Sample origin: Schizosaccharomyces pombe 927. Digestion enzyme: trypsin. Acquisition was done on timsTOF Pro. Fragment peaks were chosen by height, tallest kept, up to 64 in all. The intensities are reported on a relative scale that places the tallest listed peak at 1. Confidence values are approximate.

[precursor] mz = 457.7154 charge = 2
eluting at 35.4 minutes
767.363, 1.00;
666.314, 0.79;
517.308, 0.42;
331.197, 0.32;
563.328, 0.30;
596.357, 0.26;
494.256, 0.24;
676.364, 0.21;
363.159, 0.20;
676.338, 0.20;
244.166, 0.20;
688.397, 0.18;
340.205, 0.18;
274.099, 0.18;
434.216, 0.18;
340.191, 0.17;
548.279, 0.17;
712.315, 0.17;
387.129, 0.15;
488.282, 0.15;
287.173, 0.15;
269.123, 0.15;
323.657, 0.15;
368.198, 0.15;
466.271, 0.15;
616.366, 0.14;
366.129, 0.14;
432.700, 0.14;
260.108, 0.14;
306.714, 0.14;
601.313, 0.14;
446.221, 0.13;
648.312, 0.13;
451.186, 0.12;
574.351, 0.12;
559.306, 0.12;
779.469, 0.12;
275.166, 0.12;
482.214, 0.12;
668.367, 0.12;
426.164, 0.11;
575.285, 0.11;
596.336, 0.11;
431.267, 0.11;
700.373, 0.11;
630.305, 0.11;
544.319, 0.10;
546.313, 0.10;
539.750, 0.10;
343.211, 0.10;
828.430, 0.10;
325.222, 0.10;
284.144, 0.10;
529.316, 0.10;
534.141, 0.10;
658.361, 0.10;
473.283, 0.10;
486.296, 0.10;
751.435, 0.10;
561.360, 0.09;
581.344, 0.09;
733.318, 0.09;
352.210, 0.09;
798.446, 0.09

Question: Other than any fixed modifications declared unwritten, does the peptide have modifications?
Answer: Modifications to report: none.

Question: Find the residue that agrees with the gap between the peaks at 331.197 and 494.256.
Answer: Observed 163.059, residue mass 163.063, matched to tyrosine (Y).

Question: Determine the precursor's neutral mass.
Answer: Take the m/z, subtract 1.00728, multiply what remains by 2, and you get 913.416 Da.

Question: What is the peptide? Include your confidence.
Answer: FTGDYSPK
Match confidence: confident, 99%
Lower-ranked matches: none found

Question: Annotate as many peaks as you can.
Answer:
244.166  y2
331.197  y3
494.256  y4
666.314  y6
767.363  y7
366.129  int. DYS

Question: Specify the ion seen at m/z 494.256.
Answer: The peak at m/z 494.256 is y4: the last 4 residues (YSPK), charge 1+.

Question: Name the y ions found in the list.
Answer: y2, y3, y4, y6 and y7.

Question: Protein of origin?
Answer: Mannan polymerase II complex anp1 subunit (anp1, O74745), residues 90 to 97.

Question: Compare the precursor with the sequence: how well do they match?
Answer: Against the calculated m/z of 457.7164, the error is -2.1 ppm.